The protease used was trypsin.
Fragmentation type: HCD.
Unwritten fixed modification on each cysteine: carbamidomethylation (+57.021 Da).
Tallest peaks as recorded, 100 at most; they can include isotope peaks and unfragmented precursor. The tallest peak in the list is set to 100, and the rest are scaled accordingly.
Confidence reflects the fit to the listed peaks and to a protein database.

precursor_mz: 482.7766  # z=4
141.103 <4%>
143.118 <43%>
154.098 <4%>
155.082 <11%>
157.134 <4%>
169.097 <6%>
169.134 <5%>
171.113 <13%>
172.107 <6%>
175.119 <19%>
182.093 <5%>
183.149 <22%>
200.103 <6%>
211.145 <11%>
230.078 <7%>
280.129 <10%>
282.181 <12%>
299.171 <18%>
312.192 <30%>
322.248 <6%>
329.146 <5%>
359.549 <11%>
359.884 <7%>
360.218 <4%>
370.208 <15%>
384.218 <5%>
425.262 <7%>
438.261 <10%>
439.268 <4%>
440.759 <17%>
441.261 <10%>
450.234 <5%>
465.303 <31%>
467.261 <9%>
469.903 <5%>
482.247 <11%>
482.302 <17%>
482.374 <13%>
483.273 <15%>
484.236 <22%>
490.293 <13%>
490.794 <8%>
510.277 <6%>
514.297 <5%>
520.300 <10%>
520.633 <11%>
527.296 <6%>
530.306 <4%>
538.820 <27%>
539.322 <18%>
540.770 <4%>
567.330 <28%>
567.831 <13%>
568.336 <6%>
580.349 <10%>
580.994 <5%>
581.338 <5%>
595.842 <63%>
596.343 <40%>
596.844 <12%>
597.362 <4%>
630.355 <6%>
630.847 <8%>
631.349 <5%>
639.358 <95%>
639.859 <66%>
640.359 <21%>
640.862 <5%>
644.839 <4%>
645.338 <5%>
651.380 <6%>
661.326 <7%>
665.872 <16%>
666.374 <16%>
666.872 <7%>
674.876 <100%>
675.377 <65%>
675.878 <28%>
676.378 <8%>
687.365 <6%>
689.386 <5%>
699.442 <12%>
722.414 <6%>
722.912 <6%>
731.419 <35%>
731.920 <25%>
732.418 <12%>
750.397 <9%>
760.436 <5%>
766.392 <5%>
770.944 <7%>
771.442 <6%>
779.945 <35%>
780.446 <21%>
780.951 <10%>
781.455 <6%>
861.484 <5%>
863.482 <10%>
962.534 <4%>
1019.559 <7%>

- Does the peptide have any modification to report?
  Nope.

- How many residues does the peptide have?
  19 residues long.

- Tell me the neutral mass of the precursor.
  From (m/z − 1.00728) × 4 we get 1927.077 Da.

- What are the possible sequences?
  GLQAPLASGGPVLGREHLR [very high]

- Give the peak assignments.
  141.103 → AP-CO internal
143.118 → a2
155.082 → GP internal
169.097 → AP internal
171.113 → b2
172.107 → QA-CO internal
175.119 → y1
183.149 → PL-CO internal
200.103 → QA internal
211.145 → PL internal
282.181 → APL internal
299.171 → b3
359.549 → y9+++
359.884 → y9+++ M+1
360.218 → y9+++ M+2
370.208 → b4
384.218 → y6++
425.262 → y3
439.268 → a5
440.759 → y7++
441.261 → y7++ M+1
450.234 → b5-NH3
467.261 → b5
490.293 → y8++
490.794 → y8++ M+1
520.300 → y15+++
520.633 → y15+++ M+1
530.306 → y9-NH3++
538.820 → y9++
539.322 → y9++ M+1
567.330 → y10++
567.831 → y10++ M+1
568.336 → y10++ M+2
580.349 → b6
595.842 → y11++
596.343 → y11++ M+1
596.844 → y11++ M+2
630.355 → y12-H2O++
630.847 → y12-NH3++
631.349 → y12-NH3++ M+1
639.358 → y12++
639.859 → y12++ M+1
640.359 → y12++ M+2
640.862 → y12++ M+3
651.380 → b7
665.872 → y13-H2O++
666.374 → y13-H2O++ M+1
666.872 → y13-H2O++ M+2
674.876 → y13++
675.377 → y13++ M+1
675.878 → y13++ M+2
676.378 → y13++ M+3
722.414 → y14-H2O++
722.912 → y14-H2O++ M+1
731.419 → y14++
731.920 → y14++ M+1
732.418 → y14++ M+2
750.397 → y6-NH3
770.944 → y15-H2O++
771.442 → y15-H2O++ M+1
779.945 → y15++
780.446 → y15++ M+1
780.951 → y15++ M+2
781.455 → y15++ M+3
863.482 → y7-NH3

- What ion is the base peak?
  m/z 674.876 is labelled y13++, which refers to the last 13 residues (ASGGPVLGREHLR), charge 2+.